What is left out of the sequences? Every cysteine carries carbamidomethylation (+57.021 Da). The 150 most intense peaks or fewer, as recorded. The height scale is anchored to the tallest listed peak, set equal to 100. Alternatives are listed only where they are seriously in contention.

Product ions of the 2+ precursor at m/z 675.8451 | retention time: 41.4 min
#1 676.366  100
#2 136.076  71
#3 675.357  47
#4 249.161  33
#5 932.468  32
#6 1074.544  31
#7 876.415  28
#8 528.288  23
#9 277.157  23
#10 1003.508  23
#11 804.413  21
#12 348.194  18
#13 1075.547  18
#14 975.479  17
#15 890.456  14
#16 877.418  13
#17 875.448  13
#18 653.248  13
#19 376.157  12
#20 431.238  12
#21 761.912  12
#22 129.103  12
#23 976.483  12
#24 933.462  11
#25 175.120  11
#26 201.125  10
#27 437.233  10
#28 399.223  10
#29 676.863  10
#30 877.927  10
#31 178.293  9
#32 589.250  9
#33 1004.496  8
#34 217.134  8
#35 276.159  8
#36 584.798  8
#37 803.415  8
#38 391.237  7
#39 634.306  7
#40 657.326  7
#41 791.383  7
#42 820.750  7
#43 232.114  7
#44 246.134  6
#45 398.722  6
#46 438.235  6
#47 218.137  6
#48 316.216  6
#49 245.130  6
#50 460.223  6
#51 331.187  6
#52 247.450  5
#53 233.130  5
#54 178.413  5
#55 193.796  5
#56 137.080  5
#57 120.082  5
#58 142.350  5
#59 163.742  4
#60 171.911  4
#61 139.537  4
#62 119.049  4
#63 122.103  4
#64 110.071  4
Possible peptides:
  LYAAGAGLCVAER - confident, 99%
Modified residues: only the fixed ones | Formula: C58H95N17O18S | Calculated monoisotopic mass: 1349.6762 Da | Mass error: -0.4 ppm | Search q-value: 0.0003 | Protein: NF-kappa-B inhibitor beta (NFKBIB, Q15653) | Residues: 113-125 | Organism: Homo sapiens | Measured neutral mass: 1349.676 Da | Order not fixed by the main ion series: L1-Y2, G7-L8, C9-E12
Assignments: immonium Y (136.076); a2 (249.161); y9 (932.468); y11 (1074.544); b2 (277.157); y10 (1003.508); y7 (804.413); b3 (348.194); y11 iso1 (1075.547); y8 (875.448); y1 (175.120); y5 (634.306); immonium Y iso1 (137.080)

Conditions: Source organism: Homo sapiens. Experimental condition: strain: RPMI8226; material: myeloma cell line immunoprecipitate; genotype: transfected with HA-EZH2 plasmid; treatment: anti-HA immunoprecipitation (bait HA-EZH2); extract: anti-HA immunoprecipitate, SDS-PAGE gel band, trypsin digest. Proteins were cut into peptides with trypsin. The mass spectrometer used was LTQ Orbitrap, with HCD as the fragmentation method.